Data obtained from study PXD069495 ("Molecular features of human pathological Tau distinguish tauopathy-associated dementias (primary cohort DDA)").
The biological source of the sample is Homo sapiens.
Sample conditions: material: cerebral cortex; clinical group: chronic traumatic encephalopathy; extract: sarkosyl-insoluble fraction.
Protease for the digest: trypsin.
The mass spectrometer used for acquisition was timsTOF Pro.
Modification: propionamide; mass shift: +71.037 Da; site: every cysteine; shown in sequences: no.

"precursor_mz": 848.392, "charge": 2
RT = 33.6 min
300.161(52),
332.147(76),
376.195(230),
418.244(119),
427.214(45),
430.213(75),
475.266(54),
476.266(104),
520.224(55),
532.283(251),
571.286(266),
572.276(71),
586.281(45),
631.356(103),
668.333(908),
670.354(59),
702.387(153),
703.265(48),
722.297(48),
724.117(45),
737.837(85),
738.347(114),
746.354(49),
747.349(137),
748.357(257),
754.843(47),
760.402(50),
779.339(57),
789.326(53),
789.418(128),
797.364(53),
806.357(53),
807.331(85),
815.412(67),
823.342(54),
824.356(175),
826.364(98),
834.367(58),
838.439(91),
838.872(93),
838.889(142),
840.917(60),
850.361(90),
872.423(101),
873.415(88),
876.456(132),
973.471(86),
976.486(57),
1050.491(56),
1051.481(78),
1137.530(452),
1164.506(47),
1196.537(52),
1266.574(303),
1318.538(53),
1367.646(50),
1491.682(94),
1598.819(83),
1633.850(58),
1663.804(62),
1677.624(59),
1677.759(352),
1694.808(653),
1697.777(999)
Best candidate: AMQVESCSSAVGVSNR
Confidence: near certain
Modifications: only the fixed ones
Theoretical neutral mass: 1694.7716 Da
Bond coverage: 11 of 15
Protein's organism: Homo sapiens
Neutral mass: 1694.769 Da
Order taken from the database: A1-M2, Q3-V4, S14-R16
Marked peaks:
m/z 376.195: y3+
m/z 430.213: b4+
m/z 475.266: y4+
m/z 532.283: y5+
m/z 631.356: y6+
m/z 702.387: y7+
m/z 738.347: y14-H2O++
m/z 747.349: y14++
m/z 789.418: y8+
m/z 876.456: y9+
m/z 1050.491: y10+
m/z 1137.530: y11+
m/z 1164.506: b11+
m/z 1266.574: y12+